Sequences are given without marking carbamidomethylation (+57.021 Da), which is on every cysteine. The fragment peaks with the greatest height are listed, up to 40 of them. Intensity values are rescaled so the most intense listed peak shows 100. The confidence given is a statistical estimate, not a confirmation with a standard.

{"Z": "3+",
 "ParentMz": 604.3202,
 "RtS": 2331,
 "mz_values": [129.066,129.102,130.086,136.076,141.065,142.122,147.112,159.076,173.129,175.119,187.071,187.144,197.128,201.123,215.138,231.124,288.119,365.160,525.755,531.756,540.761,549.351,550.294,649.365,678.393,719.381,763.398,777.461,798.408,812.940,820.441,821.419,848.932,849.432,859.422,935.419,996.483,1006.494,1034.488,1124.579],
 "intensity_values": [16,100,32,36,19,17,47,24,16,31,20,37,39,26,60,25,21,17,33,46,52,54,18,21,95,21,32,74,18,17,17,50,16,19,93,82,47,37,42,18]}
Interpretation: ADVYRDGTGVVEFVRK
Assignment confidence: fairly high, 90%
Other possibilities: none close
Modifications: none; Theoretical neutral mass: 1809.9373 Da; Precursor error: +0.8 ppm; Matched intensity: 44%; Backbone bonds with an ion: 6 of 15; Protein: Serine/arginine-rich splicing factor 1 (SRSF1, Q07955); Protein positions: 150-165; Measured neutral mass: 1809.939 Da; Order taken from the database: A1-D2, V3-G9, F13-R15
Matched peaks: 147.112 y1, 549.351 y4, 678.393 y5, 777.461 y6, 812.940 y14^2, 187.071 b2, 935.419 b9, 1034.488 b10, 129.102 y1-18, 130.086 y1-17, 159.076 a2, 1006.494 a10, 136.076 immonium Y

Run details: Sample organism: Homo sapiens. The sample: clinical group: rheumatoid arthritis; material: CD4+ T cells; treatment: tocilizumab; time: 4 months; method: LC-MS/MS Q Exactive. Precursor fragmentation: HCD.